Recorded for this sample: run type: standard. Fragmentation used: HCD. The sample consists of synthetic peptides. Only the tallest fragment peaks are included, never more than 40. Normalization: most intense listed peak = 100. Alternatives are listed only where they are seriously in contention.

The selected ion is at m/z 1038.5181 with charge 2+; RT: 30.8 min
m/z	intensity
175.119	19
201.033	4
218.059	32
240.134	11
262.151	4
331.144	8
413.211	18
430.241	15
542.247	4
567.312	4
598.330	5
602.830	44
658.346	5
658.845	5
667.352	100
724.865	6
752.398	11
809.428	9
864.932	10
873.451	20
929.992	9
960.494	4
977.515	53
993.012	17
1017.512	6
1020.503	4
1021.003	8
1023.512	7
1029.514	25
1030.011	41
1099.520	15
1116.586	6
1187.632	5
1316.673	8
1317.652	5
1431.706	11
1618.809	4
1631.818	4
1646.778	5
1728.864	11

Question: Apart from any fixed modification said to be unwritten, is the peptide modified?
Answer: Affirmative: carbamidomethylation on C2.

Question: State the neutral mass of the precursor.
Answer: 2075.022 Da [(m/z − 1.00728) × 2].

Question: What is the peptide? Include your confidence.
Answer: GC[Carbamidomethyl]LPSIDEARPAGPGPAPASR
Estimated confidence: high
Other contenders: none

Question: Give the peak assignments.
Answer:
| m/z | ion |
|---|---|
| 667.352 | y(14)^2+ |
| 977.515 | y(11) |
| 602.830 | y(13)^2+ |
| 1030.011 | p-NH3^2+ |
| 218.059 | b(2) |
| 1029.514 | p-H2O^2+ |
| 873.451 | y(18)^2+ |
| 175.119 | y(1) |
| 413.211 | y(4)-NH3 |
| 430.241 | y(4) |
| 1099.520 | b(10) |
| 1431.706 | y(15)-NH3 |
| 240.134 | int. APA |
| 752.398 | y(8) |
| 1728.864 | y(18)-NH3 |
| 864.932 | y(18)-NH3^2+ |
| 809.428 | y(9) |
| 929.992 | y(19)^2+ |
| 1316.673 | y(14)-NH3 |
| 331.144 | b(3) |
| 724.865 | y(15)^2+ |
| 1116.586 | y(12)-NH3 |
| 1187.632 | y(13)-NH3 |
| 598.330 | y(6) |
| 658.845 | y(14)-NH3^2+ |
| 658.346 | y(14)-H2O^2+ |
| 567.312 | y(12)^2+ |
| 1631.818 | y(17)-NH3 |
| 262.151 | y(2) |
| 960.494 | y(11)-NH3 |
| 542.247 | int. PSIDE |

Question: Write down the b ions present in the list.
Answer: b2, b3 and b10.

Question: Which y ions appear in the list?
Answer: y1, y2, y4, y6, y8, y9, y11, y12, y13, y14, y15, y18 and y19.

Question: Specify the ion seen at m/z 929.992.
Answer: The signal at m/z 929.992 corresponds to y(19)^2+, namely the last 19 residues (LPSIDEARPAGPGPAPASR), charge 2+.

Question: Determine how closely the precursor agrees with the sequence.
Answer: theoretical_mz=1038.5182; error=-0.1 ppm.